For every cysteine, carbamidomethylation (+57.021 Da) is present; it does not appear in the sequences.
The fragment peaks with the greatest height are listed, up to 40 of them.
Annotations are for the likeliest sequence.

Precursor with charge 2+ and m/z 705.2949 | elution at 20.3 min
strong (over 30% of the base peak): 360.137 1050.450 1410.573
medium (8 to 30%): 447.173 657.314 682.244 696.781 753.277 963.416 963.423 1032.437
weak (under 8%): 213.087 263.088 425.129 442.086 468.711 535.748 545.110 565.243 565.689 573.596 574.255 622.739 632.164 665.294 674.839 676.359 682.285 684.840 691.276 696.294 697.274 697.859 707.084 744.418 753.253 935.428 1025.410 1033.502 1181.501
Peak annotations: PD internal 213.09; y2 263.09; y3 360.14; y4 447.17; b12++ 574.26; y6 657.31; b7 682.24; parent-H2O++ 696.29; parent-NH3++ 696.78; b8 753.28; a10 935.43; b10 963.42; b11-H2O 1032.44; b11 1050.45
Candidate peptides: {"AADGDHDAPLSPDE": "very likely"}
Chemical formula: C57H84N16O26 | Error: +0.7 ppm | Explained intensity: 63% | Backbone bonds with an ion: 5 of 13 | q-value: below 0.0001 | Taxon: Caulobacter vibrioides | Order taken from the database: A1-D7, P9-L10, D13-E14

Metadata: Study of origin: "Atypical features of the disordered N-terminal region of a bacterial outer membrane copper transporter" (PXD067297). The sample was sourced from Caulobacter vibrioides NA1000. Sample conditions: strain: NA1000; medium: PYE. The proteins had been digested by trypsin. Spectra from timsTOF Pro.